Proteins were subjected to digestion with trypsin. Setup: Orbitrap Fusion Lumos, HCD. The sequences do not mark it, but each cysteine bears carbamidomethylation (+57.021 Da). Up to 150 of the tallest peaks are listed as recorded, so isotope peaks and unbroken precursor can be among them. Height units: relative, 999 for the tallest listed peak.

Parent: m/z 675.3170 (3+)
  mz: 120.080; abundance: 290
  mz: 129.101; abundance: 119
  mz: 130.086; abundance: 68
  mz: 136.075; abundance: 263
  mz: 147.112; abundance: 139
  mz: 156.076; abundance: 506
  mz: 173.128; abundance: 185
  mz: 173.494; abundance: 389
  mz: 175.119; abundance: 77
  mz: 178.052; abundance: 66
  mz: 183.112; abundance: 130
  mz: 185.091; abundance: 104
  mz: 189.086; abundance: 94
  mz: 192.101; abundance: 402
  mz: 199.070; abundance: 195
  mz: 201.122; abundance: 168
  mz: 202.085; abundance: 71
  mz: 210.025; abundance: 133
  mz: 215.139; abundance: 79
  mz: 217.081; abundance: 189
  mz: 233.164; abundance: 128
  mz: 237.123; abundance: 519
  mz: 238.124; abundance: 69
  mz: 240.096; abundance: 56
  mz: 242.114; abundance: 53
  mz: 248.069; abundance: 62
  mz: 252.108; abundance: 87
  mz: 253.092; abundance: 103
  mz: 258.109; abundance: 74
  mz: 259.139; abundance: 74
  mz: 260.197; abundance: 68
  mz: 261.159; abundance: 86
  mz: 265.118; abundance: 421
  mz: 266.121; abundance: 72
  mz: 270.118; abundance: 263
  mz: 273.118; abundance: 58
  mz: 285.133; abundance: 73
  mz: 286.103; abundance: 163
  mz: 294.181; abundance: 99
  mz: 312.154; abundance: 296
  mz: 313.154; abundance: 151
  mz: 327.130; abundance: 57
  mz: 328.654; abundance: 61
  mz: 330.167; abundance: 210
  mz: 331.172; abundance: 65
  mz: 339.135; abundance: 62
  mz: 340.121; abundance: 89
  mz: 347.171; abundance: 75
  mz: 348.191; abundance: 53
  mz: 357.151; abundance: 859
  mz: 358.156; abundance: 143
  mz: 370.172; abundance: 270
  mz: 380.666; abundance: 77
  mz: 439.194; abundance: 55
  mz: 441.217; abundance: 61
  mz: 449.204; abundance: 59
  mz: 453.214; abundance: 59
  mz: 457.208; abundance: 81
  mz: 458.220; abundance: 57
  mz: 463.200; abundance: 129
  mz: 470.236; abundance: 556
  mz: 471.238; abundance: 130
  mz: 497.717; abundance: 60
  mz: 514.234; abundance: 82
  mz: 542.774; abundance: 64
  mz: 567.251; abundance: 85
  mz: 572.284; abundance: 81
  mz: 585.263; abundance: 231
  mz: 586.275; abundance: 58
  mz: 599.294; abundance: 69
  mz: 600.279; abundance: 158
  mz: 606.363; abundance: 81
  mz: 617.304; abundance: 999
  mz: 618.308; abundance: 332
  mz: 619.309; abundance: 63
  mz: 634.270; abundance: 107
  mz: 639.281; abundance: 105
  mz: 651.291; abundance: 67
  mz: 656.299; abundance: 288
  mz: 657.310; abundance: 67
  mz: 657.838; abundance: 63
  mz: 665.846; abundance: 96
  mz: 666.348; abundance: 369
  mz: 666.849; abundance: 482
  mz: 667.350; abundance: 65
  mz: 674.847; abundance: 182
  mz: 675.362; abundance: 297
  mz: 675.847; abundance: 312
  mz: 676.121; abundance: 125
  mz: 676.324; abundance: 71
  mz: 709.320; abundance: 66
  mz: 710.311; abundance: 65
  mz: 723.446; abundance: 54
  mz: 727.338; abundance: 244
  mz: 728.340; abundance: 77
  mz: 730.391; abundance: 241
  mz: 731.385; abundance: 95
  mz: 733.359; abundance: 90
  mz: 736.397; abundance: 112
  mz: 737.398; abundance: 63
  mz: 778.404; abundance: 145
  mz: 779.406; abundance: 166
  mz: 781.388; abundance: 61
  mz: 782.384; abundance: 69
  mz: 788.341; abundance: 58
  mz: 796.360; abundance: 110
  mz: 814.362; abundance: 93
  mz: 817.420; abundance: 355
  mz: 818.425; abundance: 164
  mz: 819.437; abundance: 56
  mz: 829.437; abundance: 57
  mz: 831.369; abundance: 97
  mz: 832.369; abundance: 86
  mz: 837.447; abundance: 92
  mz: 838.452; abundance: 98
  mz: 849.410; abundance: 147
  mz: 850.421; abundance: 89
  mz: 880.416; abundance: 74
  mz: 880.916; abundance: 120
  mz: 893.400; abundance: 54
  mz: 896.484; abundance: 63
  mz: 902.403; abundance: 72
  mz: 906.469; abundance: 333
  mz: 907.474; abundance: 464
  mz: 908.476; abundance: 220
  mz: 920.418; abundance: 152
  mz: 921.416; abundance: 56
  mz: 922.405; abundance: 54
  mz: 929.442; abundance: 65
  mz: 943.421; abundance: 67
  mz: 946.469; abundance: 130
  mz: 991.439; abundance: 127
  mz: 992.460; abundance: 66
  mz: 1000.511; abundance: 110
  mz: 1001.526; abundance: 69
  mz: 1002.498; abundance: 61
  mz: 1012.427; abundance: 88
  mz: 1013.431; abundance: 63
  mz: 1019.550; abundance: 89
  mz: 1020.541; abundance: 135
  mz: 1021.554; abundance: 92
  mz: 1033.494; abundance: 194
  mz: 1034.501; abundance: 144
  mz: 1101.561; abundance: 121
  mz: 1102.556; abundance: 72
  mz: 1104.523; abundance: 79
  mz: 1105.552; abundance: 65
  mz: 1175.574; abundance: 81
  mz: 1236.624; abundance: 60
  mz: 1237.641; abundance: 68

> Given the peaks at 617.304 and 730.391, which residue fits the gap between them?
Here the gap is 113.087, a match for leucine or isoleucine (L/I) with its residue mass of 113.084.

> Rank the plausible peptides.
YTPSGQSGAAASESLFISNH - very strong, 99%

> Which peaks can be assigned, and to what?
617.304 → y5+
357.151 → y3+
470.236 → y4+
237.123 → a2+
156.076 → y1+
265.118 → b2+
817.420 → y7+
618.308 → y5+ M+1
312.154 → ESL-H2O internal
120.080 → immonium F
370.172 → PSGQ internal
270.118 → y2+
136.075 → immonium Y
730.391 → y6+
330.167 → ESL internal
1033.494 → y9+
818.425 → y7+ M+1
600.279 → y5-NH3+
920.418 → b10+
1034.501 → y9+ M+1
358.156 → y3+ M+1
471.238 → y4+ M+1
946.469 → y8+
991.439 → b11+
880.916 → y18++ M+1
253.092 → y2-NH3+
831.369 → b9-H2O+
340.121 → y3-NH3+
252.108 → y2-H2O+
832.369 → b9-H2O+ M+1
1175.574 → y11+
1104.523 → y10+
880.416 → y18++
902.403 → b10-H2O+
266.121 → b2+ M+1
238.124 → a2+ M+1
599.294 → y5-H2O+
331.172 → ESL internal M+1
929.442 → y8-NH3+
619.309 → y5+ M+2
339.135 → y3-H2O+
453.214 → y4-NH3+
449.204 → b4+
273.118 → SGQ internal
921.416 → b10+ M+1
242.114 → PSG internal
348.191 → SLF internal